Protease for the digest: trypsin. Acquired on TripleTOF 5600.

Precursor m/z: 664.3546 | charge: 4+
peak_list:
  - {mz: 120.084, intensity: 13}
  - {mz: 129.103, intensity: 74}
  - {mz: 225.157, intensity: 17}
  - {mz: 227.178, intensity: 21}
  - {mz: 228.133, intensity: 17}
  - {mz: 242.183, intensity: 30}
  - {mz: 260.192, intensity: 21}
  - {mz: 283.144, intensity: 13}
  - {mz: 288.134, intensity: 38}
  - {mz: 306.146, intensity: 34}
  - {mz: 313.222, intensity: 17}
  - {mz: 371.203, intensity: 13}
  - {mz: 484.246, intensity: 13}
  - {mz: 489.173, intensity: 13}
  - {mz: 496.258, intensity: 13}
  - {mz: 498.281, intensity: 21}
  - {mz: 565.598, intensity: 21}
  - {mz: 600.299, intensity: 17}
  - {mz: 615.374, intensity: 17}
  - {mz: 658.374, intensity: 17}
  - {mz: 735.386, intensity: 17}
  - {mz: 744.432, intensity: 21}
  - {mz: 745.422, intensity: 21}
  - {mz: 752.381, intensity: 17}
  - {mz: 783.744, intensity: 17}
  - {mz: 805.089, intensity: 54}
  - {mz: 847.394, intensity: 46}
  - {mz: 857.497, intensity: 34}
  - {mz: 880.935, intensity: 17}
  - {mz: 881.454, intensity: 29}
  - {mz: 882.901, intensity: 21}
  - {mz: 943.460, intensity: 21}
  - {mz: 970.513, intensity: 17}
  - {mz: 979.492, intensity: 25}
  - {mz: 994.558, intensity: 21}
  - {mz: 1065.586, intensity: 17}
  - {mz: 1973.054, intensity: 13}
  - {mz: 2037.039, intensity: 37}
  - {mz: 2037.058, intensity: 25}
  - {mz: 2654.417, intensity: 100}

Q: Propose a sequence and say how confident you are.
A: LKASFAPM[+15.9949]EDKLNQAHIEVQQLK
Confidence: secure

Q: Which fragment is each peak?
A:
225.157  b2-NH3
242.183  b2
260.192  y2
313.222  b3
496.258  b9++
615.374  y5
744.432  y6
752.381  y19+++
805.089  y21+++
857.497  y7
970.513  y16++
994.558  y8
1065.586  y9
2037.039  y17

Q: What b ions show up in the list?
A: b2, b3 and b9.

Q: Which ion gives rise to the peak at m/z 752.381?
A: m/z 752.381, ion y19+++, the last 19 residues (FAPMEDKLNQAHIEVQQLK), charge 3+.